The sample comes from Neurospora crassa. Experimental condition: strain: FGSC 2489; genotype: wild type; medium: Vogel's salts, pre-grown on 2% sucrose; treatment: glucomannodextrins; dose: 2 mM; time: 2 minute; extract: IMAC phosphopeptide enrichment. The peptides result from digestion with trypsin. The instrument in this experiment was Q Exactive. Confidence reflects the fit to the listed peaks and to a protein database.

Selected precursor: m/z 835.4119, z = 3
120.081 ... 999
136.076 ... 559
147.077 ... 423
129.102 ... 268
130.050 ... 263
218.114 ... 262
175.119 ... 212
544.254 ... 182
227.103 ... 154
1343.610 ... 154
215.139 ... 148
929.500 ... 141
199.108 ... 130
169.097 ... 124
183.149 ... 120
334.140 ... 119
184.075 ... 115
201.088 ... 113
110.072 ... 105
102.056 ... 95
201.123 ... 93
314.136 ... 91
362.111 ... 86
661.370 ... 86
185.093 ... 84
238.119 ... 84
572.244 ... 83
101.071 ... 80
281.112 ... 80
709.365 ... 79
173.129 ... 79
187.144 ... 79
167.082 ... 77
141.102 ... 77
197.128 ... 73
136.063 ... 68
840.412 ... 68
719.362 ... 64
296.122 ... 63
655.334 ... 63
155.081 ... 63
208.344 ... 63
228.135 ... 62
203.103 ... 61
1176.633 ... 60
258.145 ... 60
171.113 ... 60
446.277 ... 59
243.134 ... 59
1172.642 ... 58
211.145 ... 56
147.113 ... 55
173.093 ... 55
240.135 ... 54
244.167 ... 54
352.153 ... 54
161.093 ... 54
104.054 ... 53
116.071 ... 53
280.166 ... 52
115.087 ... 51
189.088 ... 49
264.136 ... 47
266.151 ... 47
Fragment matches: y1 147.113; y6 719.362; y8 929.500; b2 215.139; y1-H2O 129.102; y2-NH3 258.145; b2-H2O 197.128; a2 187.144; imm(Q) 101.071; imm(E) 102.056; imm(Y) 136.076
Call: ITLEAPPSPIPES[Phospho]YPLSELDQK, probability 25% or ITLEAPPSPIPESY[Phospho]PLSELDQK, probability 20% or ITLEAPPS[Phospho]PIPESYPLSELDQK, probability 15%
These differ only in where the modification sits.
Observed mass: 2503.214 Da